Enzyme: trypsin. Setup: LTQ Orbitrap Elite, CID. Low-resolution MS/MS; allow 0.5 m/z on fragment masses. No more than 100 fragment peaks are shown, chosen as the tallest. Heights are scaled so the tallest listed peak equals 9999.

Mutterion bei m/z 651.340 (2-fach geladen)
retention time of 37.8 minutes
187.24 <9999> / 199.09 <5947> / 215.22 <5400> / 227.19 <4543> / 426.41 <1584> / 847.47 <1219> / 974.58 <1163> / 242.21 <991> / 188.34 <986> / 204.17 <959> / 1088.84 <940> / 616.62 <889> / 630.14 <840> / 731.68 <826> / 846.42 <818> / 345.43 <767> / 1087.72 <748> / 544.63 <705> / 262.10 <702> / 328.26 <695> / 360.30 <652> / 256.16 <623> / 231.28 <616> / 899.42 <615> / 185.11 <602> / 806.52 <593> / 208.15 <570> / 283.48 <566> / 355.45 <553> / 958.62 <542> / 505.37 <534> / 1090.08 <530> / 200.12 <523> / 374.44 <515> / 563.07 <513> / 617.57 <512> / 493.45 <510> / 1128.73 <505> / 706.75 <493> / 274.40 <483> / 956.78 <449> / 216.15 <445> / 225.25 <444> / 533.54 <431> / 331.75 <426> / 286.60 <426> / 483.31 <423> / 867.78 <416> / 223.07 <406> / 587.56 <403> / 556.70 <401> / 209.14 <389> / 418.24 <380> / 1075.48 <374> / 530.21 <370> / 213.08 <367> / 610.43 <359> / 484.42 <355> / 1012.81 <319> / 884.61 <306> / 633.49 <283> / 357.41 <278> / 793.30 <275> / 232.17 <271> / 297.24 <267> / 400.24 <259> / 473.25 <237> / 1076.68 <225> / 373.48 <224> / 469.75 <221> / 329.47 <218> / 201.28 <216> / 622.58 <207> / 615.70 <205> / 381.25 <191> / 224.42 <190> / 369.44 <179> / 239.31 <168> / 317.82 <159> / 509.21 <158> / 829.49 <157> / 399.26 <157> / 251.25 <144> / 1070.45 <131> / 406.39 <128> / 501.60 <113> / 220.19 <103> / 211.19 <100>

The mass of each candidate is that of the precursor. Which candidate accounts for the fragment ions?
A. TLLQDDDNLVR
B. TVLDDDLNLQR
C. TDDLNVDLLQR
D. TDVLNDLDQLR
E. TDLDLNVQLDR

A (TLLQDDDNLVR).

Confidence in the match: 0.95
Marked peaks: 187.24 a2+; 215.22 b2+; 274.40 y2+; 328.26 b3+; 616.62 y5+; 731.68 y6+; 846.42 y7+; 974.58 y8+; 1087.72 y9+